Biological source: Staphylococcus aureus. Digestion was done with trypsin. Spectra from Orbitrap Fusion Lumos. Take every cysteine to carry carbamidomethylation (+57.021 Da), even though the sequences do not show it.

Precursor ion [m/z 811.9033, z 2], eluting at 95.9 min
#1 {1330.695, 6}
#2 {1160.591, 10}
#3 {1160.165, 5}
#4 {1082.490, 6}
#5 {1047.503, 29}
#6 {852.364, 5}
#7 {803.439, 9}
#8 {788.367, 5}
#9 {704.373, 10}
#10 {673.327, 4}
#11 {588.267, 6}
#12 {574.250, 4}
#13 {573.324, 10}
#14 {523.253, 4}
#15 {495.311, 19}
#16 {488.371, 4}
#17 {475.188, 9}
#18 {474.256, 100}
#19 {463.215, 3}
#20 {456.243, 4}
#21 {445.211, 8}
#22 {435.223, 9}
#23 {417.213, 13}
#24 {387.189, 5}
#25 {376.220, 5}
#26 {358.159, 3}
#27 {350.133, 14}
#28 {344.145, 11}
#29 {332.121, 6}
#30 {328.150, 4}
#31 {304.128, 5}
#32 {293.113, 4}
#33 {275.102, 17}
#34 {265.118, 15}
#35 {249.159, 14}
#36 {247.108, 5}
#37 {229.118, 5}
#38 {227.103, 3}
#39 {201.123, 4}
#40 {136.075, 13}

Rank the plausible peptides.
EYGLIDEVMVPETK (prob. 0.99)

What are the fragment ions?
136.075 imm(Y) | 201.123 internal ID-CO | 227.103 internal PE | 229.118 internal ID | 265.118 a2 | 275.102 b2-H2O | 293.113 b2 | 328.150 internal PET | 332.121 b3-H2O | 344.145 internal DEV | 350.133 b3 | 358.159 internal IDE | 435.223 a4 | 445.211 b4-H2O | 456.243 y4-H2O | 463.215 b4 | 474.256 y4 | 475.188 internal DEVM | 573.324 y5 | 673.327 b6-H2O | 704.373 y6 | 803.439 y7 | 1047.503 y9 | 1160.591 y10 | 1330.695 y12

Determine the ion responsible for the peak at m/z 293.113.
The peak at m/z 293.113 is b2: the first 2 residues (EY), charge 1+.